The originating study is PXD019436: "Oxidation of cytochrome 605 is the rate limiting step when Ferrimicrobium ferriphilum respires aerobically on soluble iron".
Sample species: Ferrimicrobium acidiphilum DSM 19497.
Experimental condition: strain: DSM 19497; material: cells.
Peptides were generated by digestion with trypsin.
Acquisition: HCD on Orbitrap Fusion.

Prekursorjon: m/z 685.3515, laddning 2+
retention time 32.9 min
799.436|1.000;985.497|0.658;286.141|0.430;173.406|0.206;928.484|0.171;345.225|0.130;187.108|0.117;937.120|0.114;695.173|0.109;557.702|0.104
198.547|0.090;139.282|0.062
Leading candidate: LGDVGEPLQ(+0.98)DGLR
Estimated confidence: high, 85%
Not ruled out: none close
Modified residues: deamidation on Q9; Formula: C58H96N16O22; Theoretical neutral mass: 1368.6885 Da; Precursor mass error: -0.0 ppm; Share of listed intensity explained: 75%; Species: Ferrimicrobium acidiphilum; Measured neutral mass: 1368.688 Da; Order not shown by the fragments: L1-D3, P7-D10, G11-R13
Peak assignments:
- 345.225: y3
- 799.436: y7
- 928.484: y8
- 985.497: y9
- 286.141: b3